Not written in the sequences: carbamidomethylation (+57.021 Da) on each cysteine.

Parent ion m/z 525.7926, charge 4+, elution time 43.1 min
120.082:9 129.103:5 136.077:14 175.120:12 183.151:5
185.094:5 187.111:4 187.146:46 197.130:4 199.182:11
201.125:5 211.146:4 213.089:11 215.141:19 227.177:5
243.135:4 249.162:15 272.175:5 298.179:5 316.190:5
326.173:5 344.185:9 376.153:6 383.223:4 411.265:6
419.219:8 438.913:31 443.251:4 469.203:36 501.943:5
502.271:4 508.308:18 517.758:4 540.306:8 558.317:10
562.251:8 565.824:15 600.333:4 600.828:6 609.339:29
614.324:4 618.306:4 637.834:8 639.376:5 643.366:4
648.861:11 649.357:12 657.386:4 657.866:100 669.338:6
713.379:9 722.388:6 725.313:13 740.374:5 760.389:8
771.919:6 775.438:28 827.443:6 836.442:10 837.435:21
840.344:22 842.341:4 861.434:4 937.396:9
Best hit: TITLEVEPSDTIENVKAKI
Certainty: 99%
Lower-ranked matches: none
Mods: none; Error: +2.4 ppm; Cleavages seen: 9 of 18; Stretches of unproven order: T1-I2, T11-I19
Assigned peaks: y9²⁺ 508.308; y10²⁺ 565.824; y11²⁺ 609.339; y12²⁺ 657.866; y12³⁺ 438.913; y13²⁺ 722.388; y14²⁺ 771.919; y15²⁺ 836.442; b2 215.141; b3 316.190; b5 558.317; b6 657.386; y11-H2O²⁺ 600.333; y11-NH3²⁺ 600.828; y12-H2O²⁺ 648.861; y12-NH3²⁺ 649.357; y13-H2O²⁺ 713.379; y15-H2O²⁺ 827.443; b2-H2O 197.130; b3-H2O 298.179; b4-H2O 411.265; b5-H2O 540.306; b6-H2O 639.376; a2 187.146; internal PS 185.094; internal LE 243.135; internal VEP 326.173; internal TLEV 443.251

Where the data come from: This sample is of Homo sapiens origin. The spectra were recorded with HCD fragmentation.